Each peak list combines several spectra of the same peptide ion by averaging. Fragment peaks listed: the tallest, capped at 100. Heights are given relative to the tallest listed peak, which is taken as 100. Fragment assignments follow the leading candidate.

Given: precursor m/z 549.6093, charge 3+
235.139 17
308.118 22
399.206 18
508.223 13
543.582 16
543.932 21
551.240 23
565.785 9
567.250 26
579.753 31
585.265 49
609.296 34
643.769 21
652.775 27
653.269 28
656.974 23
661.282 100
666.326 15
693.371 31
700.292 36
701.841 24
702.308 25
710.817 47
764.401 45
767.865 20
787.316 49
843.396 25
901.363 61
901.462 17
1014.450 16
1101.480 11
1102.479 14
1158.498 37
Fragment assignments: 399.206 = y3 +SHR, 585.265 = y5 +GE, 700.292 = y6 +D, 787.316 = y7 +S, 901.363 = y8 +N, 1014.450 = y9 +L, 1101.480 = y10 +S, 551.240 = y10++, 1158.498 = y11 +G, 579.753 = y11++, 661.282 = y12++ +Y, 710.817 = y13++ +V, 567.250 = y5-H2O, 652.775 = y12-NH3++, 702.308 = y13-NH3++, 543.932 = prec-NH3+++, 308.118 = YGS internal, 653.269 = y12-NH3++ 13C, 1102.479 = y10 13C
Putative peptide: LLVYGSLNSDGESHR (prob. 99%)
Modifications: none | Elemental formula: C70H111N21O25 | Residues whose order the peaks leave open: G11-E12, S13-R15

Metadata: The sample was sourced from Zea mays. Fragmentation by CID.